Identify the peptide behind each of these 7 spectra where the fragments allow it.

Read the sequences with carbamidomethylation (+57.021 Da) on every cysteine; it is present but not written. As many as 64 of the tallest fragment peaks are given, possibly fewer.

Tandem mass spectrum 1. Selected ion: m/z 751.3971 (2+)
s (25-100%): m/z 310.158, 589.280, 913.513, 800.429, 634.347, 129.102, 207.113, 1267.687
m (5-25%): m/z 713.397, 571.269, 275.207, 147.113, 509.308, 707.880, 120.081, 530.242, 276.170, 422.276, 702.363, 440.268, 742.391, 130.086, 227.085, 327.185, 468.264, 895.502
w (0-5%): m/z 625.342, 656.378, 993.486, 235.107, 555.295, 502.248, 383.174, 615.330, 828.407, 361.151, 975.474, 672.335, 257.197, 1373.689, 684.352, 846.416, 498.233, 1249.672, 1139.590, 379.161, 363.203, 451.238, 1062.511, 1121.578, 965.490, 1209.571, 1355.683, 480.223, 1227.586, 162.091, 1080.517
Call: SFK[+226.0776]LSGFSFKK
Certainty: highly likely, 90%
Other possibilities: none
Modifications: biotinylation on K3; Theoretical neutral mass: 1500.7799 Da
Identified fragments: 147.113 -> y1 | 275.207 -> y2 | 422.276 -> y3 | 509.308 -> y4 | 656.378 -> y5 | 713.397 -> y6 | 800.429 -> y7 | 913.513 -> y8 | 1267.687 -> y9 | 634.347 -> y9(2+) | 707.880 -> y10(2+) | 235.107 -> b2 | 589.280 -> b3 | 702.363 -> b4 | 846.416 -> b6 | 993.486 -> b7 | 1080.517 -> b8 | 1227.586 -> b9 | 1355.683 -> b10 | 129.102 -> y1-H2O | 130.086 -> y1-NH3 | 257.197 -> y2-H2O | 895.502 -> y8-H2O | 1249.672 -> y9-H2O | 625.342 -> y9-H2O(2+) | 571.269 -> b3-H2O | 684.352 -> b4-H2O | 828.407 -> b6-H2O | 975.474 -> b7-H2O | 1062.511 -> b8-H2O | 1209.571 -> b9-H2O | 207.113 -> a2 | 965.490 -> a7 | 742.391 -> parent-H2O(2+) | 276.170 -> int(FK) | 363.203 -> int(SFK) | 379.161 -> int(SGFS) | 440.268 -> int(K[+226.0776]L-CO) | 468.264 -> int(K[+226.0776]L) | 502.248 -> int(FK[+226.0776]) | 555.295 -> int(K[+226.0776]LS) | 615.330 -> int(FK[+226.0776]L) | 120.081 -> immonium F

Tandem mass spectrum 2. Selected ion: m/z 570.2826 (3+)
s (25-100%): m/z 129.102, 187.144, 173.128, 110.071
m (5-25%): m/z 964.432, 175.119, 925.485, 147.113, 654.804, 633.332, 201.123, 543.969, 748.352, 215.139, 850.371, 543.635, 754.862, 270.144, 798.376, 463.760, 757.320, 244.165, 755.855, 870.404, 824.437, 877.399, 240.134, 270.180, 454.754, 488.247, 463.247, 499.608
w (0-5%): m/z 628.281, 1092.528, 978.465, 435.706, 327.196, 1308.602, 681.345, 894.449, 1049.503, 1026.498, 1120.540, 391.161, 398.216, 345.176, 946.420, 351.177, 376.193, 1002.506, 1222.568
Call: LSSISEKSEN[+0.9840]GGSGSLR
Certainty: almost certain, 99%
Other possibilities: none
Modifications: deamidation on N10; Theoretical neutral mass: 1707.8275 Da
Identified fragments: 175.119 -> y1 | 633.332 -> y7 | 748.352 -> y8 | 877.399 -> y9 | 964.432 -> y10 | 1092.528 -> y11 | 1308.602 -> y13 | 654.804 -> y13(2+) | 754.862 -> y15(2+) | 798.376 -> y16(2+) | 201.123 -> b2 | 946.420 -> y10-H2O | 270.144 -> b3-H2O | 173.128 -> a2 | 345.176 -> int(SEK)

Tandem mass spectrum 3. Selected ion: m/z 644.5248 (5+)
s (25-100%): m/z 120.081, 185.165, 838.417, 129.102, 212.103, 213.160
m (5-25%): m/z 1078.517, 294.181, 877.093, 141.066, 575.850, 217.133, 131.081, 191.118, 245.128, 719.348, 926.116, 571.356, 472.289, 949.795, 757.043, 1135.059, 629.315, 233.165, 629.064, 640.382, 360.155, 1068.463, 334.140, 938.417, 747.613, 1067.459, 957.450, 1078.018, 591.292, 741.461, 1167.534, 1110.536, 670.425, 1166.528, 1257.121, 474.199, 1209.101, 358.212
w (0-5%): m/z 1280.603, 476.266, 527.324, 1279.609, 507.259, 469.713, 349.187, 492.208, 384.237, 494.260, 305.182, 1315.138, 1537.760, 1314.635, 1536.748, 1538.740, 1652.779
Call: VLGTAFDPFLGGKNFDEKLVEHFCAEFK as its M+3 isotope
Certainty: more likely than not, 65%
Other possibilities: VLGTAFDPFLGGKN[+0.9840]FDEKLVEHFCAEFK as its M+2 isotope [less likely, 25%]
The 1 Da shift has two readings: isotope or deamidation.
Identified fragments under the best match: 294.181 -> y2 | 494.260 -> y4 | 938.417 -> y7 | 469.713 -> y7(2+) | 1067.459 -> y8 | 1166.528 -> y9 | 1279.609 -> y10 | 1536.748 -> y12 | 1078.018 -> y18(2+) | 213.160 -> b2 | 129.102 -> y1-H2O | 185.165 -> a2 | 334.140 -> int(AFD) | 358.212 -> int(PFL) | 360.155 -> int(FDP) | 120.081 -> immonium F | 1068.463 -> y8 isotope | 1078.517 -> y18(2+) isotope | 1167.534 -> y9 isotope | 1280.603 -> y10 isotope | 1537.760 -> y12 isotope

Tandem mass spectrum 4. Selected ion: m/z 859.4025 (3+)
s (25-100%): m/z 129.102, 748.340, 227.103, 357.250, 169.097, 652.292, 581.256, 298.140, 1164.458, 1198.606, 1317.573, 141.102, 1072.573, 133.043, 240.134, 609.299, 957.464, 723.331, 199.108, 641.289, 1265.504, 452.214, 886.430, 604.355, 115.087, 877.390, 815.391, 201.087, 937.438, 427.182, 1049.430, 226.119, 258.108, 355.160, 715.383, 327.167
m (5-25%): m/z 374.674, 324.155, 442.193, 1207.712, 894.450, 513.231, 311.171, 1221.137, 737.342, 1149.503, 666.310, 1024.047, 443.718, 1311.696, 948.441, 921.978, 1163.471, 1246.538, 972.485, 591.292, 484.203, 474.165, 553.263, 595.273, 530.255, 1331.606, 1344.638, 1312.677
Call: LAEELRVGESNLTN[+0.9840]GDEPTQCSR
Certainty: highly likely, 85%
Other possibilities: none
Modifications: deamidation on N14; Theoretical neutral mass: 2575.1820 Da
Identified fragments: 748.340 -> y6 | 374.674 -> y6(2+) | 877.390 -> y7 | 1049.430 -> y9 | 1164.458 -> y10 | 1265.504 -> y11 | 1198.606 -> b11 | 1311.696 -> b12 | 591.292 -> b11-NH3(2+) | 1149.503 -> b21-NH3(2+) | 133.043 -> immonium C(cam)

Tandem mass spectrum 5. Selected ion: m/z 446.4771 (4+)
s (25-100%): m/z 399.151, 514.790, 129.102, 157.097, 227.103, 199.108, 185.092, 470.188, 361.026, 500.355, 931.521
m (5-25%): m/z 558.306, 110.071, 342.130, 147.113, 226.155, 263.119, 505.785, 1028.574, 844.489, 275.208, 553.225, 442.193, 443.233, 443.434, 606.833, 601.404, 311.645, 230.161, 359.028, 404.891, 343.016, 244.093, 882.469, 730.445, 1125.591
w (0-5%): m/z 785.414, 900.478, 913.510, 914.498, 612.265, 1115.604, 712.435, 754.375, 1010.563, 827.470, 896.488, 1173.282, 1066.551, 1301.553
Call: [+26.0157]-AEDGATPSPSNETPKKK
Certainty: highly likely, 90%
Other possibilities: none
Modifications: an acetaldehyde adduct on the N-terminus; Theoretical neutral mass: 1781.8796 Da
Identified fragments: 147.113 -> y1 | 275.208 -> y2 | 500.355 -> y4 | 601.404 -> y5 | 730.445 -> y6 | 844.489 -> y7 | 931.521 -> y8 | 1028.574 -> y9 | 514.790 -> y9(2+) | 1115.604 -> y10 | 558.306 -> y10(2+) | 606.833 -> y11(2+) | 404.891 -> y11(3+) | 227.103 -> b2 | 342.130 -> b3 | 399.151 -> b4 | 470.188 -> b5 | 129.102 -> y1-H2O | 712.435 -> y6-H2O | 913.510 -> y8-H2O | 914.498 -> y8-NH3 | 1010.563 -> y9-H2O | 505.785 -> y9-H2O(2+) | 553.225 -> b6-H2O | 199.108 -> a2 | 442.193 -> a5 | 157.097 -> int(PS-CO) | 185.092 -> int(PS) | 226.155 -> int(PK) | 244.093 -> int(NE) | 612.265 -> int(PSPSNE)

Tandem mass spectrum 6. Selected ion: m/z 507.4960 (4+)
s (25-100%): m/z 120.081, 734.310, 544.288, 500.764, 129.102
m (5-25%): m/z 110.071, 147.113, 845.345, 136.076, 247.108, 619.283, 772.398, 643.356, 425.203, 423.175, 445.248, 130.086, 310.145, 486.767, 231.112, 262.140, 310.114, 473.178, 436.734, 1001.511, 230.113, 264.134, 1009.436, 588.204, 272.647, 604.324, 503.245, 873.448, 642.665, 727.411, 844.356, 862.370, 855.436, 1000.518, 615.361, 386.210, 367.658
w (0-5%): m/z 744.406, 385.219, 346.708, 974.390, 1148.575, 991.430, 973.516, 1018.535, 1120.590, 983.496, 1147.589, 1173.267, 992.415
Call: QYLRVETQFQN[+0.9840]GHYDK
Certainty: highly likely, 90%
Other possibilities: none
Modifications: deamidation on N11; Theoretical neutral mass: 2025.9545 Da
Identified fragments: 147.113 -> y1 | 262.140 -> y2 | 425.203 -> y3 | 619.283 -> y5 | 310.145 -> y5(2+) | 734.310 -> y6 | 367.658 -> y6(2+) | 862.370 -> y7 | 1009.436 -> y8 | 1018.535 -> b8 | 129.102 -> y1-H2O | 130.086 -> y1-NH3 | 844.356 -> y7-H2O | 845.345 -> y7-NH3 | 423.175 -> y7-NH3(2+) | 991.430 -> y8-H2O | 992.415 -> y8-NH3 | 544.288 -> b4-NH3 | 272.647 -> b4-NH3(2+) | 643.356 -> b5-NH3 | 772.398 -> b6-NH3 | 386.210 -> b6-H2O(2+) | 873.448 -> b7-NH3 | 436.734 -> b7-H2O(2+) | 1000.518 -> b8-H2O | 1001.511 -> b8-NH3 | 500.764 -> b8-H2O(2+) | 1147.589 -> b9-H2O | 1148.575 -> b9-NH3 | 264.134 -> a2 | 230.113 -> int(TQ) | 310.114 -> int(N[+0.9840]GH) | 385.219 -> int(RVE) | 473.178 -> int(N[+0.9840]GHY) | 110.071 -> immonium H | 120.081 -> immonium F | 136.076 -> immonium Y

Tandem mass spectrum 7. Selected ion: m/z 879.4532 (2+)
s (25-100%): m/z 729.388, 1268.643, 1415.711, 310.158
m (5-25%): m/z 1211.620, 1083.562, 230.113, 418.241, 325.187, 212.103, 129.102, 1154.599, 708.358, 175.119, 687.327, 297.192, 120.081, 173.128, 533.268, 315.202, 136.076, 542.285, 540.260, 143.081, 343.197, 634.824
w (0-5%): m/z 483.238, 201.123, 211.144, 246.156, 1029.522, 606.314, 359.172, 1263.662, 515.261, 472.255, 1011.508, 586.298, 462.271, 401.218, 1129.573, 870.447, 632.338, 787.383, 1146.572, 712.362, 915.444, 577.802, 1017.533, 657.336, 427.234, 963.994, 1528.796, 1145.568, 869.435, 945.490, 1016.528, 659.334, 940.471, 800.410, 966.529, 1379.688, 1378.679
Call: AASIFGGAK[+226.0776]PVDTAAR
Certainty: highly likely, 90%
Other possibilities: none
Modifications: biotinylation on K9; Theoretical neutral mass: 1756.8930 Da
Identified fragments: 175.119 -> y1 | 246.156 -> y2 | 418.241 -> y4 | 533.268 -> y5 | 632.338 -> y6 | 729.388 -> y7 | 1083.562 -> y8 | 542.285 -> y8(2+) | 1154.599 -> y9 | 577.802 -> y9(2+) | 1211.620 -> y10 | 606.314 -> y10(2+) | 1268.643 -> y11 | 634.824 -> y11(2+) | 1415.711 -> y12 | 708.358 -> y12(2+) | 1528.796 -> y13 | 143.081 -> b2 | 230.113 -> b3 | 343.197 -> b4 | 1029.522 -> b9 | 515.261 -> b9(2+) | 401.218 -> y4-NH3 | 712.362 -> y7-NH3 | 212.103 -> b3-H2O | 325.187 -> b4-H2O | 472.255 -> b5-H2O | 586.298 -> b7-H2O | 657.336 -> b8-H2O | 1011.508 -> b9-H2O | 315.202 -> a4 | 870.447 -> parent-H2O(2+) | 173.128 -> int(SI-CO) | 201.123 -> int(SI) | 483.238 -> int(GAK[+226.0776]) | 540.260 -> int(GGAK[+226.0776]) | 120.081 -> immonium F

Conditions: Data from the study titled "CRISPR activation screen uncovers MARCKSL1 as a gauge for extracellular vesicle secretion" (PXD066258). This sample is of Homo sapiens origin. Digestion protease: trypsin. Fragmentation used: HCD.